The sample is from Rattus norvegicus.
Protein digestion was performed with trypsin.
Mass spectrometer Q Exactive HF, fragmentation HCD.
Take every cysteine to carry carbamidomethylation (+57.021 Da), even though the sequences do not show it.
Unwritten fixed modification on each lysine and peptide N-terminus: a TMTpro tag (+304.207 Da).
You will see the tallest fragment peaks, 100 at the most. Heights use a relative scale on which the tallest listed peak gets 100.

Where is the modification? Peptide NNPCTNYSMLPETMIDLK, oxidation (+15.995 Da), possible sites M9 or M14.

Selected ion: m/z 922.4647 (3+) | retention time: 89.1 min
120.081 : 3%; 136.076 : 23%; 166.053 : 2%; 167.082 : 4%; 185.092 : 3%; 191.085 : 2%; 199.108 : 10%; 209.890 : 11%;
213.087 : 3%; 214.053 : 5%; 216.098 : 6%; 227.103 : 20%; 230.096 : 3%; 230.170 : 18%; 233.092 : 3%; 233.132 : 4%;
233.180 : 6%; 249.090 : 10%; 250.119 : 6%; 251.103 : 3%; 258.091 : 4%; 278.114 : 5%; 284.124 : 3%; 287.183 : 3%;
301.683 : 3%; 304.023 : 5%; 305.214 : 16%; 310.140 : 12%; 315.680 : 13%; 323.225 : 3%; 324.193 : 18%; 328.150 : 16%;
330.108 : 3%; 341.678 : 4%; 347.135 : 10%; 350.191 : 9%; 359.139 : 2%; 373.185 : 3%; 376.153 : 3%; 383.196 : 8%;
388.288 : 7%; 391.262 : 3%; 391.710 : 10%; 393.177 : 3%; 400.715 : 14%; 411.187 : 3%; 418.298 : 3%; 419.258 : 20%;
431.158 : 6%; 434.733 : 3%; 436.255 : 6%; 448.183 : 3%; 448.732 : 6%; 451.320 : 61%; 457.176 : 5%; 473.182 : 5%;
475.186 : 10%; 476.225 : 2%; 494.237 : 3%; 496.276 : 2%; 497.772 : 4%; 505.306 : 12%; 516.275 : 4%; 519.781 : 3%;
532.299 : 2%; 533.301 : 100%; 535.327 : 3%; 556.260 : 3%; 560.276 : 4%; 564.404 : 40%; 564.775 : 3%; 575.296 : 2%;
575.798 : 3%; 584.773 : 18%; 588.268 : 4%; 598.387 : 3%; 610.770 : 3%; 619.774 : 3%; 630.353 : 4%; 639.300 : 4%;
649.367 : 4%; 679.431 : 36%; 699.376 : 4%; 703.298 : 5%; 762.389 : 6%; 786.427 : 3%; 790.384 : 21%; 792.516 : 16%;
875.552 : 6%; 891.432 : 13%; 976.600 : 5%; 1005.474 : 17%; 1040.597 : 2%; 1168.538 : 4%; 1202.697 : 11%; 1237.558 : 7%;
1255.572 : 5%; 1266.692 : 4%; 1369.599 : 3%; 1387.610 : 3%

Result: site M14, NNPCTNYSMLPETM[Oxidation]IDLK. A modification at M14 accounts for y6 at 1040.597 and y8 at 1266.692, whereas one at M9 does not.

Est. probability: 98%
Assigned peaks:
imm(Y)	136.076
PE-CO internal	199.108
TN internal	216.098
PE internal	227.103
PC-CO internal	230.096
YS-H2O internal	233.092
TM[Oxidation] internal	249.090
NY-CO internal	250.119
YS internal	251.103
PC internal	258.091
NY internal	278.114
tag ion	305.214
PET-H2O internal	310.140
PET internal	328.150
PCT internal	359.139
M[Oxidation]ID internal	376.153
a1	391.262
b1	419.258
y1	451.320
NPCT internal	473.182
PETM[Oxidation] internal	475.186
a2	505.306
b2-NH3	516.275
b2	533.301
y2	564.404
PETM[Oxidation]I internal	588.268
b3	630.353
y3	679.431
PETM[Oxidation]ID internal	703.298
a4	762.389
b4	790.384
y4	792.516
y5-CH4SO	875.552
b5	891.432
y6-CH4SO	976.600
b6	1005.474
y6	1040.597
b7	1168.538
y8-CH4SO	1202.697
b8-H2O	1237.558
b8	1255.572
y8	1266.692